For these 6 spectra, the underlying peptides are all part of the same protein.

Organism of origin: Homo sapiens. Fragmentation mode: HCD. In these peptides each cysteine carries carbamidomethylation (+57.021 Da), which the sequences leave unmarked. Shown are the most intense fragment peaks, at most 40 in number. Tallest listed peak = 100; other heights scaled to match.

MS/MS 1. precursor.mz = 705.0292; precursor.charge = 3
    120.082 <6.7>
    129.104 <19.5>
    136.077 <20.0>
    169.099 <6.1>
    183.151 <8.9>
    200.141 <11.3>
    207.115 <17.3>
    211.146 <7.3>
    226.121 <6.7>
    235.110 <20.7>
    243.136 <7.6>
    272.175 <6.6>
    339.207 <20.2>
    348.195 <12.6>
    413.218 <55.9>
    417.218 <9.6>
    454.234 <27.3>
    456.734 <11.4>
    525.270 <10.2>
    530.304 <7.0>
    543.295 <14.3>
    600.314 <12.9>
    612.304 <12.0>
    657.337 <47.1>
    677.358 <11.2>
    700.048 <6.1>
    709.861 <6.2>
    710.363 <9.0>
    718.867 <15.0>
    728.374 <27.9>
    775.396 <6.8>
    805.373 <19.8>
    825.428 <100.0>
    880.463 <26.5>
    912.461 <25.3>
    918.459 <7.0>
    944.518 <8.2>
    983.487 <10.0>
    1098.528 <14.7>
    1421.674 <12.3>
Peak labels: 272.18 y2 +PR | 543.30 y5 +PSS | 600.31 y6 +G | 657.34 y7 +G | 728.37 y8 +A | 825.43 y9 +P | 413.22 y9++ | 912.46 y10 +S | 456.73 y10++ | 1098.53 y12 +DA | 718.87 y15++ +PLQ | 235.11 b2 +AY | 348.20 b3 +L | 677.36 b6 +ESL | 710.36 y8-H2O | 709.86 y15-H2O++ | 207.12 a2 | 169.10 int. PA | 183.15 int. LP-CO | 211.15 int. LP | 226.12 int. PAG | 243.14 int. LE | 339.21 int. PLQ | 454.23 int. PLQD | 525.27 int. PLQDA | 612.30 int. PLQDAS | 136.08 immonium Y
Interpretation: AYLESLPLQDASPAGGPSSPR [0.99]

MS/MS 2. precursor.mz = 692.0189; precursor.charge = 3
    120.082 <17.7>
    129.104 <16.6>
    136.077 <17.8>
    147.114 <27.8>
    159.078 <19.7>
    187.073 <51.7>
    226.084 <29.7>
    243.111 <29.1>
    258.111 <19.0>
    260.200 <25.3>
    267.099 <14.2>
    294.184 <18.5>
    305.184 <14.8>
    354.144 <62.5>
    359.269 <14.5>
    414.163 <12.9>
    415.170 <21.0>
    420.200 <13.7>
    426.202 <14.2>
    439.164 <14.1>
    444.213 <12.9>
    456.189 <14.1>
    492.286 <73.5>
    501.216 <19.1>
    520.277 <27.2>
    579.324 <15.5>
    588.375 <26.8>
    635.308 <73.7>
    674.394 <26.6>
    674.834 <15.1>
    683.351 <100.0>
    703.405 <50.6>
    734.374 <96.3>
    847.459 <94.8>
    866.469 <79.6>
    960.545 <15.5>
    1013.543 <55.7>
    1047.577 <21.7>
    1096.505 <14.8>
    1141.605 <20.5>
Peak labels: 147.11 y1 +K | 305.18 y3 +AS | 520.28 y5 +SQ | 635.31 y6 +D | 734.37 y7 +V | 847.46 y8 +L | 960.55 y9 +L | 1047.58 y10 +S | 187.07 b2 +GE | 258.11 b3 +A | 426.20 b5 +PA | 129.10 y1-H2O | 1096.51 b12-H2O | 159.08 a2 | 444.21 int. PASTS
Interpretation: GEAPASTSPTQSLLVDSQASK [0.99]

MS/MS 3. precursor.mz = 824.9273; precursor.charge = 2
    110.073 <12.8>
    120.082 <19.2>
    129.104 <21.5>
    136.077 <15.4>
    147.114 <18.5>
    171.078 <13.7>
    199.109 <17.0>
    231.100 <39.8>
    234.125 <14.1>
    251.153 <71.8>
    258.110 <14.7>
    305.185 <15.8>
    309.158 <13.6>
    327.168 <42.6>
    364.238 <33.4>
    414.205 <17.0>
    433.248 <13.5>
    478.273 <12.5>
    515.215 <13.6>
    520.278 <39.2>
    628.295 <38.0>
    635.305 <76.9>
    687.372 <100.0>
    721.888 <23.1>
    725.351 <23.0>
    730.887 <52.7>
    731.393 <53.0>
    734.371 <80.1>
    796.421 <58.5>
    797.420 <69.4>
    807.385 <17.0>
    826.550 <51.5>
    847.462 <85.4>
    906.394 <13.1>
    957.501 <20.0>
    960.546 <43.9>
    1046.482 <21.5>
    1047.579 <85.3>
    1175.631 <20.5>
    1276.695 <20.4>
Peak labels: 147.11 y1 +K | 305.19 y3 +AS | 433.25 y4 +Q | 520.28 y5 +S | 635.31 y6 +D | 734.37 y7 +V | 847.46 y8 +L | 960.55 y9 +L | 1047.58 y10 +S | 1175.63 y11 +Q | 1276.70 y12 +T | 687.37 y13++ +P | 730.89 y14++ +S | 129.10 y1-H2O | 721.89 y14-H2O++ | 171.08 b2-H2O | 258.11 b3-H2O | 199.11 int. PT | 309.16 int. PTQ-H2O | 327.17 int. PTQ | 414.21 int. SPTQ | 731.39 y14++ iso1
Interpretation: STSPTQSLLVDSQASK [0.99]

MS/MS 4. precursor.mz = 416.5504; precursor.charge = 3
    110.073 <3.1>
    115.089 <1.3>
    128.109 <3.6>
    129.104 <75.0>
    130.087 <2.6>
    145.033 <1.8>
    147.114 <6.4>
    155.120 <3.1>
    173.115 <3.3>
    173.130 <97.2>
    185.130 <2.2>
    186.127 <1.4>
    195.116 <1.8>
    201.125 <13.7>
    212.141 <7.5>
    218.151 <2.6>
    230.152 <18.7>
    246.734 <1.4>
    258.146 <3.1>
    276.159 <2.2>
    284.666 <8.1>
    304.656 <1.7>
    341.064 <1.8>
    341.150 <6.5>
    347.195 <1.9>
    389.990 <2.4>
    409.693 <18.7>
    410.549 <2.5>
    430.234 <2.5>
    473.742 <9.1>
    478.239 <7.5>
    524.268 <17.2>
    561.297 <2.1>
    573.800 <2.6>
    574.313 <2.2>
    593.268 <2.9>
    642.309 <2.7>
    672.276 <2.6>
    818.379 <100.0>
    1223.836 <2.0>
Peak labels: 147.11 y1 +K | 276.16 y2 +E | 347.20 y3 +A | 478.24 y4 +M | 593.27 y5 +D | 818.38 y7 +PQ | 409.69 y7++ | 473.74 y8++ +K | 524.27 y9++ +T | 573.80 y10++ +V | 201.13 b2 +TV | 129.10 y1-H2O | 130.09 y1-NH3 | 258.15 y2-H2O | 173.13 a2 | 410.55 parent-H2O+++ | 212.14 int. TK-H2O | 230.15 int. TK | 341.15 int. PQD | 672.28 int. PQDMAE
Interpretation: TVTKPQDMAEK [0.99]

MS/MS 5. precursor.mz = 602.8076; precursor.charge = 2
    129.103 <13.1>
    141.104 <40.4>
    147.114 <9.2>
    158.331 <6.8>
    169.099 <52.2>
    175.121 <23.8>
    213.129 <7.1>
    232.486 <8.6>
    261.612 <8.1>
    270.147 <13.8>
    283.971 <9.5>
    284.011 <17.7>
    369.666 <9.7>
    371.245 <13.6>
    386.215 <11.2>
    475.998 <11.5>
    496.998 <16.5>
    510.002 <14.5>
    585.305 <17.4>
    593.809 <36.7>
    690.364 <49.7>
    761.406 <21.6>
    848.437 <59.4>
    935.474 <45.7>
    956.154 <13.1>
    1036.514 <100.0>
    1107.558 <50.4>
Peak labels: 175.12 y1 +R | 371.25 y3 +PV | 690.36 y6 +STM | 761.41 y7 +A | 848.44 y8 +S | 935.47 y9 +S | 1036.51 y10 +T | 1107.56 y11 +A | 169.10 b2 +PA | 270.15 b3 +T | 141.10 a2 | 593.81 parent-H2O++
Interpretation: PATSSASTMPVR [0.99]

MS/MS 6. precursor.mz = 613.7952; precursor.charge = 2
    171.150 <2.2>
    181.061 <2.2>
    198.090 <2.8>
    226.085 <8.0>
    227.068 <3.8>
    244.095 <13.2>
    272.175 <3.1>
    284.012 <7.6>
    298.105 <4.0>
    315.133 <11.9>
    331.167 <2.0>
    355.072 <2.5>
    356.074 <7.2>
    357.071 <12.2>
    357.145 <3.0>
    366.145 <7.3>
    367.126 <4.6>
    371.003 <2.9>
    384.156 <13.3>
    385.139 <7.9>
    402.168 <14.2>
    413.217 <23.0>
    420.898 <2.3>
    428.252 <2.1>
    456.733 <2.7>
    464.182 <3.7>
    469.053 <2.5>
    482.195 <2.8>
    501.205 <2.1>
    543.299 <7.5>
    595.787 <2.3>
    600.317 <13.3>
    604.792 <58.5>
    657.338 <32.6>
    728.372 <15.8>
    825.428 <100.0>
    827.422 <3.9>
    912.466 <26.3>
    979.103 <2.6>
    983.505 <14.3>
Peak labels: 272.18 y2 +PR | 543.30 y5 +PSS | 600.32 y6 +G | 657.34 y7 +G | 728.37 y8 +A | 825.43 y9 +P | 413.22 y9++ | 912.47 y10 +S | 456.73 y10++ | 983.51 y11 +A | 244.10 b2 +QD | 315.13 b3 +A | 402.17 b4 +S | 226.09 b2-H2O | 227.07 b2-NH3 | 298.11 b3-NH3 | 384.16 b4-H2O | 385.14 b4-NH3 | 482.20 b5-NH3 | 604.79 parent-H2O++
Interpretation: QDASPAGGPSSPR [0.99]

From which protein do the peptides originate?
Tumor necrosis factor receptor superfamily member 8 (TNFRSF8, P28908).

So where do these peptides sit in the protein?
PATSSASTMPVR (184-195), TVTKPQDMAEK (310-320), GEAPASTSPTQSLLVDSQASK (342-362), STSPTQSLLVDSQASK (347-362), AYLESLPLQDASPAGGPSSPR (478-498), QDASPAGGPSSPR (486-498).

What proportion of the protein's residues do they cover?
65 of the 595 residues, or 11%.